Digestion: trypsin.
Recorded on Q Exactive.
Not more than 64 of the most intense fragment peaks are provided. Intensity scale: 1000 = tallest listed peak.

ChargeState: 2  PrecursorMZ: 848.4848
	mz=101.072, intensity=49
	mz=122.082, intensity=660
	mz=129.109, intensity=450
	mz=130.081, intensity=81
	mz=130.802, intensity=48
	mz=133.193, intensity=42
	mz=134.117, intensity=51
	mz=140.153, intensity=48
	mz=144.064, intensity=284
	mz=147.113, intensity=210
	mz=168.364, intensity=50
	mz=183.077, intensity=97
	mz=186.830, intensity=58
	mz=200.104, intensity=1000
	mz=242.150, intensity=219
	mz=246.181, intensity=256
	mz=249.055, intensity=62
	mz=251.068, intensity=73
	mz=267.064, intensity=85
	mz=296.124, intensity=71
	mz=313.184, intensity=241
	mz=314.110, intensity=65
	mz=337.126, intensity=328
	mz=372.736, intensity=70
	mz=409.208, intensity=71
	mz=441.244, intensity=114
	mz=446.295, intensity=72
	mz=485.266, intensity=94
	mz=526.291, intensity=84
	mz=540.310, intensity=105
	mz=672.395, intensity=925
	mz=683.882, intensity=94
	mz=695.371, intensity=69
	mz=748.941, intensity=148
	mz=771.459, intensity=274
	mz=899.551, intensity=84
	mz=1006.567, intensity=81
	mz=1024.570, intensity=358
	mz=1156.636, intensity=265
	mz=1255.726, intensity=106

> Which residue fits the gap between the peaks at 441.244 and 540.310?
That is a gap of 99.066, so it matches valine (V) (residue mass 99.068).

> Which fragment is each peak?
- y1 +K, 147.113
- y2 +V, 246.181
- y4 +SI, 446.295
- y6 +PE, 672.395
- y7 +V, 771.459
- y8 +K, 899.551
- y10 +EQ, 1156.636
- y11 +V, 1255.726
- y13^2+ +IQ, 748.941
- b2 +AQ, 200.104
- b3 +I, 313.184
- b4 +Q, 441.244
- b5 +V, 540.310
- b9, 1024.570
- y12-NH3^2+, 683.882
- b2-NH3, 183.077
- b9-H2O, 1006.567
- internal QI, 242.150

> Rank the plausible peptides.
AQIQVEQKVPESIVK, probability 99%

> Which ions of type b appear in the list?
b2, b3, b4, b5 and b9.

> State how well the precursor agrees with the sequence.
Calculation gives m/z 848.4856, hence an error of -1.0 ppm.

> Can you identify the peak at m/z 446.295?
The ion y4 gives the peak at m/z 446.295; it corresponds to the last 4 residues (SIVK), charge 1+.

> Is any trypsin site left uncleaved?
The chain stayed uncut after K8, which makes 1.